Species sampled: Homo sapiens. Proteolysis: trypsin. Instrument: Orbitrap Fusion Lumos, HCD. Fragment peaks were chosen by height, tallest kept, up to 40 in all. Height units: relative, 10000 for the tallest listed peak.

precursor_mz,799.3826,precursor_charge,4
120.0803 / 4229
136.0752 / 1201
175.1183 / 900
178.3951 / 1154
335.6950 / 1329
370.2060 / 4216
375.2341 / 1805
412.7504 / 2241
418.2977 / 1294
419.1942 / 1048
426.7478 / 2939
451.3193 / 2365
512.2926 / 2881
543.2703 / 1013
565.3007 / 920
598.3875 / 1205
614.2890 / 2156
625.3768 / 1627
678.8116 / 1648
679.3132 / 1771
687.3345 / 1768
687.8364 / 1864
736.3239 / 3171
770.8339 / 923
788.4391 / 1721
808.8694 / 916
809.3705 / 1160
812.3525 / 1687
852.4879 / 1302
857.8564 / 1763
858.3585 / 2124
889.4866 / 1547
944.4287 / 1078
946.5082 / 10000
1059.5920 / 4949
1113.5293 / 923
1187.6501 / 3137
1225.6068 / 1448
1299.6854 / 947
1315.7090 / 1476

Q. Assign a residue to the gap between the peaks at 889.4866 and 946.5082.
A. The residue matching the gap of 57.0216 is glycine (G), residue mass 57.0215.

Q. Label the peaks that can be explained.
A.
175.1183	y1 +R
375.2341	y3 +SI
512.2926	y4 +H
625.3768	y5 +I
788.4391	y6 +Y
889.4866	y7 +T
946.5082	y8 +G
1059.5920	y9 +L
1187.6501	y10 +Q
1315.7090	y11 +Q
418.2977	b1 +(tmtpro)-L
335.6950	b3(2+) +HD
419.1942	b4(2+) +S(ph)
1113.5293	b6 +LY
614.2890	b7(2+) +N
678.8116	b8(2+) +E
736.3239	b9(2+) +D
370.2060	b4-H3PO4(2+)
852.4879	b5-H3PO4
426.7478	b5-H3PO4(2+)
565.3007	b7-H3PO4(2+)
687.3345	b9-H3PO4(2+)
857.8564	b11-H2O(2+)
120.0803	immonium F
136.0752	immonium Y
679.3132	b8(2+) M+1
687.8364	b9-H3PO4(2+) M+1
858.3585	b11-H2O(2+) M+1

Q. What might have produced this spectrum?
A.
1) (tmtpro)-LHDS(ph)LYNEDC(cam)TFQQLGTYIHSIR - 99%

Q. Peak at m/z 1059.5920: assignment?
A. m/z 1059.5920 corresponds to y9, i.e. the last 9 residues (LGTYIHSIR), charge 1+.

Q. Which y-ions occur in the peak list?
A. y1, y3, y4, y5, y6, y7, y8, y9, y10 and y11.